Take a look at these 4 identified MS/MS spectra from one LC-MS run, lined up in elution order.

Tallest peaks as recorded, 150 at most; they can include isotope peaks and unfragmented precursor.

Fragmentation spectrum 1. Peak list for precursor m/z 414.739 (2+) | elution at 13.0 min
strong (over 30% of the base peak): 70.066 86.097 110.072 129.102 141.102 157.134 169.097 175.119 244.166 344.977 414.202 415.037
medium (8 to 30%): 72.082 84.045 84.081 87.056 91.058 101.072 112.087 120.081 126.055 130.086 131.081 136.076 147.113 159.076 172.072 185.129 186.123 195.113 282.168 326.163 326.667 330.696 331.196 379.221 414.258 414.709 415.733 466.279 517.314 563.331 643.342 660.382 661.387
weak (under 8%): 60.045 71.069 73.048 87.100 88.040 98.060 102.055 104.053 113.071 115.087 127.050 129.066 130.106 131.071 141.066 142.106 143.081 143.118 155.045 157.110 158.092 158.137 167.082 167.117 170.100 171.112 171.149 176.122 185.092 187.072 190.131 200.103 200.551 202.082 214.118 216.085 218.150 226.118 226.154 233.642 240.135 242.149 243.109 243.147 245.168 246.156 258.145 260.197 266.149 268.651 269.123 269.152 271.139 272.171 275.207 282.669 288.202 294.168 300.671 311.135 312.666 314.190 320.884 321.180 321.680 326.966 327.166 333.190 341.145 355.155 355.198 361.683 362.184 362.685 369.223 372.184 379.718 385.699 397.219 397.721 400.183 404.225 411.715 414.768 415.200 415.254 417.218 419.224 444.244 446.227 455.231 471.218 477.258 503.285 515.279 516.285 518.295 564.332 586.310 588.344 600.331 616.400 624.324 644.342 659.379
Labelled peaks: 70.066 [immonium P]; 71.069 [immonium P M+1]; 84.045 [immonium E-H2O]; 84.081 [immonium K-NH3]; 86.097 [immonium L/I]; 87.100 [immonium L/I M+1]; 102.055 [immonium E]; 129.102 [y1-H2O]; 130.086 [y1-NH3]; 130.106 [y1-H2O M+1]; 147.113 [y1]; 157.134 [a2]; 158.137 [a2 M+1]; 167.117 [b2-H2O]; 185.129 [b2]; 200.103 [int AGA]; 214.118 [int AAA]; 226.154 [y2-H2O]; 242.149 [b3]; 244.166 [y2]; 245.168 [y2 M+1]; 258.145 [y5²⁺]; 271.139 [int AGAA]; 355.198 [y3-H2O]; 444.244 [y4]; 515.279 [y5]; 516.285 [y5 M+1]; 643.342 [y7]; 644.342 [y7 M+1]
Sequence: LAGAAAEPK via the M+1 peak
Estimated confidence: high
Cleavages seen: 6 of 8

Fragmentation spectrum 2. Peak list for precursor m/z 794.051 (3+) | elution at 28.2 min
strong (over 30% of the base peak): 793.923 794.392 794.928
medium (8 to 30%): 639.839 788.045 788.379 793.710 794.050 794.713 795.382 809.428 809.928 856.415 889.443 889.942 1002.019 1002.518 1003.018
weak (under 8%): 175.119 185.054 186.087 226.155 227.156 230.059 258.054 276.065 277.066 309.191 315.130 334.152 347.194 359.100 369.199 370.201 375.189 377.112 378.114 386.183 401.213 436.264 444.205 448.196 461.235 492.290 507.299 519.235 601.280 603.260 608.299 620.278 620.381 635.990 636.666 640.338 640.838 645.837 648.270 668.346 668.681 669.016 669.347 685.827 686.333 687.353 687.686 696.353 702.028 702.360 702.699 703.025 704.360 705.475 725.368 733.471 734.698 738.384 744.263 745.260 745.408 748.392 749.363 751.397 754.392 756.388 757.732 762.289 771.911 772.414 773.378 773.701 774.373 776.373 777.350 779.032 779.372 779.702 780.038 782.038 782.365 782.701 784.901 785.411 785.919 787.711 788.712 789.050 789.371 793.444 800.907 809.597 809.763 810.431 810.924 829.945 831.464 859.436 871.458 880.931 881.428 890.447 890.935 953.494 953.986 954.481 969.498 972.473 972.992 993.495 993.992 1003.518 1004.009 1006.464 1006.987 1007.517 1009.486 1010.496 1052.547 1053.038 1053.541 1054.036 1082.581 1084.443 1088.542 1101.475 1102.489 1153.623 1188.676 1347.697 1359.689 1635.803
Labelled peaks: 175.119 [y1]; 226.155 [int PK]; 227.156 [int PK M+1]; 258.054 [b2-H2O]; 276.065 [b2]; 277.066 [b2 M+1]; 359.100 [b3-H2O]; 369.199 [y3]; 370.201 [y3 M+1]; 375.189 [y7²⁺]; 377.112 [b3]; 378.114 [b3 M+1]; 386.183 [int PKC[Carbamidomethyl]]; 639.839 [y11²⁺]; 640.338 [y11²⁺ M+1]; 640.838 [y11²⁺ M+2]; 668.346 [y17³⁺]; 668.681 [y17³⁺ M+1]; 669.016 [y17³⁺ M+2]; 669.347 [y17³⁺ M+3]; 685.827 [b11²⁺]; 686.333 [b11²⁺ M+1]; 702.028 [y18³⁺]; 702.360 [y18³⁺ M+1]; 702.699 [y18³⁺ M+2]; 704.360 [y12²⁺]; 725.368 [int PKC[Carbamidomethyl]PIE]; 745.260 [b6-NH3]; 749.363 [y7]; 762.289 [b6]; 787.711 [precursor-H2O³⁺]; 788.045 [precursor-NH3³⁺]; 788.379 [precursor-NH3³⁺ M+1]; 788.712 [precursor-NH3³⁺ M+2]; 789.050 [precursor-NH3³⁺ M+3]; 800.907 [y14-NH3²⁺]; 809.428 [y14²⁺]; 809.928 [y14²⁺ M+1]; 810.431 [y14²⁺ M+2]; 880.931 [y15-NH3²⁺]; 881.428 [y15-NH3²⁺ M+1]; 889.443 [y15²⁺]; 889.942 [y15²⁺ M+1]; 890.447 [y15²⁺ M+2]; 953.494 [y16²⁺]; 993.495 [y17-NH3²⁺]; 993.992 [y17-NH3²⁺ M+1]; 1002.019 [y17²⁺]; 1002.518 [y17²⁺ M+1]; 1003.018 [y17²⁺ M+2]; 1003.518 [y17²⁺ M+3]; 1009.486 [y9]; 1010.496 [y9 M+1]; 1052.547 [y18²⁺]; 1084.443 [b9-NH3]; 1101.475 [b9]
Sequence: C[Carbamidomethyl]DTPKC[Carbamidomethyl]PIEIRPYPPGEHGR via the M+1 peak
Estimated confidence: high
Cleavages seen: 11 of 19

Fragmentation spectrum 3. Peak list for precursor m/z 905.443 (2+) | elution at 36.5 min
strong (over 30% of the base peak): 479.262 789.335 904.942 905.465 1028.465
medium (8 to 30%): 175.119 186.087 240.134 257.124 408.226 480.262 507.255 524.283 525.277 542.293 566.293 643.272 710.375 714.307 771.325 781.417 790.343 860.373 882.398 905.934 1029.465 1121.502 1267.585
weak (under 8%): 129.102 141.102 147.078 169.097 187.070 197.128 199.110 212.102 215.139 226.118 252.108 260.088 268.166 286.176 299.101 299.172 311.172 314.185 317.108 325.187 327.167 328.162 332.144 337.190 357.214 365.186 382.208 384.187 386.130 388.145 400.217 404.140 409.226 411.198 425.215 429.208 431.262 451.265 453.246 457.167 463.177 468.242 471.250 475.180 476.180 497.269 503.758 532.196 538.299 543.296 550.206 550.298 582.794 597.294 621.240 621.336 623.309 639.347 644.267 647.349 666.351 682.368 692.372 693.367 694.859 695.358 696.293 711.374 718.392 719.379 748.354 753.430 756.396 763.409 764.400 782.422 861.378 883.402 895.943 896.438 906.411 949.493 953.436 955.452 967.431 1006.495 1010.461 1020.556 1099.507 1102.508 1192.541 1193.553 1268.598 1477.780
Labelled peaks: 141.102 [int AP-CO]; 147.078 [y2]; 169.097 [int AP]; 186.087 [b2]; 187.070 [int DA]; 197.128 [int LT-H2O]; 215.139 [int LT]; 240.134 [int AAP]; 260.088 [int SGD]; 268.166 [int LTA-H2O]; 286.176 [int LTA]; 299.172 [b3]; 311.172 [int AAPA]; 317.108 [int GSGD]; 327.167 [int PAAS]; 357.214 [int LTAA]; 382.208 [b4-H2O]; 384.187 [int PAASG]; 388.145 [y5-H2O]; 400.217 [b4]; 408.226 [int PAAPA]; 409.226 [int PAAPA M+1]; 453.246 [b5-H2O]; 463.177 [y6]; 471.250 [b5]; 479.262 [int PAAPAA]; 480.262 [int PAAPAA M+1]; 524.283 [b6-H2O]; 532.196 [y7-H2O]; 542.293 [b6]; 543.296 [b6 M+1]; 550.206 [y7]; 621.240 [y8]; 621.336 [b7-H2O]; 639.347 [b7]; 692.372 [b8-H2O]; 710.375 [b8]; 711.374 [b8 M+1]; 763.409 [b9-H2O]; 764.400 [b9-NH3]; 771.325 [y10-H2O]; 781.417 [b9]; 782.422 [b9 M+1]; 789.335 [y10]; 790.343 [y10 M+1]; 860.373 [y11]; 861.378 [y11 M+1]; 895.943 [precursor-H2O²⁺]; 896.438 [precursor-NH3²⁺]; 904.942 [precursor²⁺]; 949.493 [b11]; 1010.461 [y13-H2O]; 1020.556 [b12]; 1028.465 [y13]; 1029.465 [y13 M+1]; 1099.507 [y14]; 1267.585 [y16]; 1268.598 [y16 M+1]
Sequence: GQLTAAPAAPAAPAASGSGDAG via the M+1 peak
Estimated confidence: high
Cleavages seen: 14 of 21

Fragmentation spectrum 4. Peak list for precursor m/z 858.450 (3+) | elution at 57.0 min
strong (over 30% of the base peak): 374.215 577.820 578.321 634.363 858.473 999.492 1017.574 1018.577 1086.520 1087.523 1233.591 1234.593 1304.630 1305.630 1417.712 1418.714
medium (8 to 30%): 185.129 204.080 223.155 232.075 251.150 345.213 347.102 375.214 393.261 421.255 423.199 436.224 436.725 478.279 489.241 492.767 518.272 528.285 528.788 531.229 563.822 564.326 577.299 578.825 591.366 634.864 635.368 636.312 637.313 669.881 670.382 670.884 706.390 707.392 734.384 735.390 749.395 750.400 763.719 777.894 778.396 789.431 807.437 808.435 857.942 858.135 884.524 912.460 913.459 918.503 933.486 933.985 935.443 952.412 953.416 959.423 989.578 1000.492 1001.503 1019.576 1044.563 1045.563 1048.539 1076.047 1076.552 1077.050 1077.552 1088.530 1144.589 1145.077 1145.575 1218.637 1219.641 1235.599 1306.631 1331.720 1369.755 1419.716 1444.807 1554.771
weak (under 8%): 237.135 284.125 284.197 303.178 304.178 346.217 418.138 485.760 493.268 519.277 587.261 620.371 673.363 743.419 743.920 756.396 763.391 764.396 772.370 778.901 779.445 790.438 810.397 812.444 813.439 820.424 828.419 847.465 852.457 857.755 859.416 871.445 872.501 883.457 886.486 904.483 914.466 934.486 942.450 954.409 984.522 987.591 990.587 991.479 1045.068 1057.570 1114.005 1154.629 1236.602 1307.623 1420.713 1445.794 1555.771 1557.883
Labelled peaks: 185.129 [b2]; 223.155 [int LH-CO]; 237.135 [int VH]; 251.150 [int LH]; 284.197 [b3]; 303.178 [y3]; 374.215 [y4]; 375.214 [y4 M+1]; 393.261 [a4]; 421.255 [b4]; 423.199 [int HGLD]; 478.279 [b5]; 489.241 [y5]; 577.820 [b11²⁺]; 578.321 [b11²⁺ M+1]; 578.825 [b11²⁺ M+2]; 591.366 [b6]; 634.363 [b12²⁺]; 634.864 [b12²⁺ M+1]; 635.368 [b12²⁺ M+2]; 636.312 [y6]; 637.313 [y6 M+1]; 669.881 [b13²⁺]; 670.382 [b13²⁺ M+1]; 670.884 [b13²⁺ M+2]; 706.390 [b7]; 707.392 [b7 M+1]; 743.419 [b14²⁺]; 743.920 [b14²⁺ M+1]; 749.395 [y7]; 750.400 [y7 M+1]; 763.391 [y21³⁺]; 763.719 [y21³⁺ M+1]; 777.894 [y14²⁺]; 778.396 [y14²⁺ M+1]; 778.901 [y14²⁺ M+2]; 779.445 [a8]; 789.431 [b8-H2O]; 790.438 [b8-H2O M+1]; 807.437 [b8]; 808.435 [b8 M+1]; 886.486 [b9-H2O]; 904.483 [b9]; 912.460 [y8]; 913.459 [y8 M+1]; 914.466 [y8 M+2]; 933.486 [y17²⁺]; 933.985 [y17²⁺ M+1]; 934.486 [y17²⁺ M+2]; 989.578 [a10]; 990.587 [a10 M+1]; 999.492 [y9]; 1000.492 [y9 M+1]; 1001.503 [y9 M+2]; 1017.574 [b10]; 1018.577 [b10 M+1]; 1019.576 [b10 M+2]; 1076.047 [y20²⁺]; 1076.552 [y20²⁺ M+1]; 1077.050 [y20²⁺ M+2]; 1077.552 [y20²⁺ M+3]; 1086.520 [y10]; 1087.523 [y10 M+1]; 1088.530 [y10 M+2]; 1154.629 [b11]; 1233.591 [y11]; 1234.593 [y11 M+1]; 1235.599 [y11 M+2]; 1236.602 [y11 M+3]; 1304.630 [y12]; 1305.630 [y12 M+1]; 1306.631 [y12 M+2]; 1307.623 [y12 M+3]; 1417.712 [y13]; 1418.714 [y13 M+1]; 1419.716 [y13 M+2]; 1420.713 [y13 M+3]; 1554.771 [y14]; 1555.771 [y14 M+1]
Sequence: LAVHGLDTPLHLAFSSYLFDAAGR via the M+2 peak
Estimated confidence: high
Cleavages seen: 20 of 23

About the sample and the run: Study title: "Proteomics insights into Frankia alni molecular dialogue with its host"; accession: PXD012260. Organism of origin: Frankia alni ACN14a. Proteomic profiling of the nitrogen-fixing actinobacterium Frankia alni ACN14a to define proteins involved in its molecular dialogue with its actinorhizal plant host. Sample conditions: strain: ACN14a. Protein cleavage by trypsin. MS instrument: Q Exactive.